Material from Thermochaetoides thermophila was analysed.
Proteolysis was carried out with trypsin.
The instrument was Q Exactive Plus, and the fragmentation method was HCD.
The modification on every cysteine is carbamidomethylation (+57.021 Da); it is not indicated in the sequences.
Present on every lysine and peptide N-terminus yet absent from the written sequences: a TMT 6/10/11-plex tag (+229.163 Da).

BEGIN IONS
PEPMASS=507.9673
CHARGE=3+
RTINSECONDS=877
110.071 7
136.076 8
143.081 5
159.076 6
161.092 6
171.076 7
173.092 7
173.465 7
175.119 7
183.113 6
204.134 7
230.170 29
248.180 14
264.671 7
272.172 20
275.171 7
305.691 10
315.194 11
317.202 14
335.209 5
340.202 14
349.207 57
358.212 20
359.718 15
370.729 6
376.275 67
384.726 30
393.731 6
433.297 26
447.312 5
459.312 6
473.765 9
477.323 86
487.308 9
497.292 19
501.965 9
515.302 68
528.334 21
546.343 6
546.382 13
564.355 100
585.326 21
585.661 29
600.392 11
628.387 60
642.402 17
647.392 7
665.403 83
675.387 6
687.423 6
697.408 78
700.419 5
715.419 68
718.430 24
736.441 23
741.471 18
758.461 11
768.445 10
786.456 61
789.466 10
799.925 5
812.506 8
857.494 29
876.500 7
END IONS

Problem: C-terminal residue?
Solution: K = lysine.

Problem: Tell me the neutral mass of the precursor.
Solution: Computed: 1520.880 Da. Method: (m/z − 1.00728) × 3.

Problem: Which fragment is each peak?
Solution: y1 +K at 376.275 | y2 +T at 477.323 | y3 +S at 564.355 | y4 +T at 665.403 | y5 +A at 736.441 | b1 +S at 317.202 | b3 +PT at 515.302 | b4 +L at 628.387 | b5 +S at 715.419 | b6 +A at 786.456 | b7 +A at 857.494 | y2-H2O at 459.312 | y3-H2O at 546.343 | y4-H2O at 647.392 | y5-H2O at 718.430 | y5-H2O++ at 359.718 | y6-H2O at 789.466 | y7-H2O at 876.500 | b3-H2O at 497.292 | b5-H2O at 697.408 | b6-H2O at 768.445 | a3 at 487.308 | a4 at 600.392 | a5 at 687.423 | a6 at 758.461 | prec-H2O+++ at 501.965 | int(AA) at 143.081 | int(SA) at 159.076 | int(AT) at 173.092 | whole tag at 230.170

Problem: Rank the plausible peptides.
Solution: SPTLSAATSTK (confidence 99%)

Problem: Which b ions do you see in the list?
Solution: b1, b3, b4, b5, b6 and b7.

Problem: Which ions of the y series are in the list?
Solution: y1, y2, y3, y4 and y5.

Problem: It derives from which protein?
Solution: Dolichyl-diphosphooligosaccharide--protein glycosyltransferase subunit 4 (CTHT_0005630, G0RY69, Chaetomium thermophilum), residues 109 to 119.

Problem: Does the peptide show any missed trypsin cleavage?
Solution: No site was missed.